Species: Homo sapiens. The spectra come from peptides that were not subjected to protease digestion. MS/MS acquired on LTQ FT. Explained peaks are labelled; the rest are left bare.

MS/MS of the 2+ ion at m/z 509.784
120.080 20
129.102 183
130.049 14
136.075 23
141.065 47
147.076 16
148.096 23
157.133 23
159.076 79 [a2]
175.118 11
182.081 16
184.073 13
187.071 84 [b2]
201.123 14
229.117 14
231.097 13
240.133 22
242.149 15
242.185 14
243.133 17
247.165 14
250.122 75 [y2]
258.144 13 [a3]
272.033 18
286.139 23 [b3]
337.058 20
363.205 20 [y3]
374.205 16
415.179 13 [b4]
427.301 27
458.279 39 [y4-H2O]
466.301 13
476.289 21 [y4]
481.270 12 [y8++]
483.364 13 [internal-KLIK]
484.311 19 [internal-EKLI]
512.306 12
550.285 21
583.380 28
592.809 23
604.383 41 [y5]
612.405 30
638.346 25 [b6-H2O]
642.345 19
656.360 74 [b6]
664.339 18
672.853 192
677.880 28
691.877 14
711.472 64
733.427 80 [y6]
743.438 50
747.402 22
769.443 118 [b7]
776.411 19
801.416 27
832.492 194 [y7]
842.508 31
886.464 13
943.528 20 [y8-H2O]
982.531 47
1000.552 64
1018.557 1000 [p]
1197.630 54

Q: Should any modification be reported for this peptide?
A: No, nothing to report.

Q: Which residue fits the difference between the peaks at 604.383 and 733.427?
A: gap=129.044; residue=glutamate (E); residue mass=129.043

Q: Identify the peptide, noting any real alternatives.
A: GEVEKLIKC - secure